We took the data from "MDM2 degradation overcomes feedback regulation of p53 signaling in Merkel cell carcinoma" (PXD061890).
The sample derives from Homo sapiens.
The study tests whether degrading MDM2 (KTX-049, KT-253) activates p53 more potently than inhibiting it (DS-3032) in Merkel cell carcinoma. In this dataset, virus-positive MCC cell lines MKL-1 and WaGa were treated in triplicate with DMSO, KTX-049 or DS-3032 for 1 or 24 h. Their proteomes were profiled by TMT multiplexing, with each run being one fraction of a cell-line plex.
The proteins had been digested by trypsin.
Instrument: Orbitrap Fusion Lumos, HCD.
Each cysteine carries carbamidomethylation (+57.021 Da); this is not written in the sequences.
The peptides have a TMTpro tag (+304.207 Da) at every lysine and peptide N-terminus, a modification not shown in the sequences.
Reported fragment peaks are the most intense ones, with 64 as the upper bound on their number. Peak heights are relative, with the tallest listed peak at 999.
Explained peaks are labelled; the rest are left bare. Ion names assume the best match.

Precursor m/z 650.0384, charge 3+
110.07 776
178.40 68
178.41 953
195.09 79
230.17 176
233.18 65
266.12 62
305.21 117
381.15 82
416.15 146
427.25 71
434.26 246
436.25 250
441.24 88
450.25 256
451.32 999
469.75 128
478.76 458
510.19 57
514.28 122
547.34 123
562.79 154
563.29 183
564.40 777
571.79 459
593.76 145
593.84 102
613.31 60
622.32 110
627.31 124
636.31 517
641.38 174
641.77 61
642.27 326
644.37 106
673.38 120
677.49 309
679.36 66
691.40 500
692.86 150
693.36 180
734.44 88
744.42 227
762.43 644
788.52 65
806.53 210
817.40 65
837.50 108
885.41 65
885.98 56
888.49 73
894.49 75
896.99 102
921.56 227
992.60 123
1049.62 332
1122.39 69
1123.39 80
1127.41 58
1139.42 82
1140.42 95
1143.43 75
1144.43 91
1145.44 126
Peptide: no peptide assigned